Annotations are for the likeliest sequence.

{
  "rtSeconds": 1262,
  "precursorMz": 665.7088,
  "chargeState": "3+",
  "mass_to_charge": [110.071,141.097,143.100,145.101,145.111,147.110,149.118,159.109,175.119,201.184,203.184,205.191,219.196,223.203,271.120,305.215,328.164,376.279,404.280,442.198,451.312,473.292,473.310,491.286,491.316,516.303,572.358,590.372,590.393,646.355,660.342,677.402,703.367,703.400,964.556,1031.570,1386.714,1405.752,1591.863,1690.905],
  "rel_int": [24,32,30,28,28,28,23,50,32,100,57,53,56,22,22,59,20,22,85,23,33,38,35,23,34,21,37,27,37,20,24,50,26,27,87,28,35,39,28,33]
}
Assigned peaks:
964.556,y5
404.280,b1
305.215,cleaved tag
677.402,y3
1405.752,y9
473.310,b2-H2O
491.316,b2
451.312,y1
1591.863,y11
1031.570,b7
590.372,b3
703.367,y9 2+
376.279,a1
Likeliest peptide: (itraq8)-VSVPQTDMRPEK(itraq8)
Confidence: 99%
Chemical formula: C72[13C]14H147N23[15N]2O26S
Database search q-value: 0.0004
Taxon: Felis catus
Neutral mass: 1994.105 Da

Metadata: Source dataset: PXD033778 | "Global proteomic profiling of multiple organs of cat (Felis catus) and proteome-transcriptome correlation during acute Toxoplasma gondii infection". The sample was obtained from Felis catus. Sample conditions: time: 7 days post-infection. The digesting enzyme was trypsin. The spectra were recorded on TripleTOF 5600.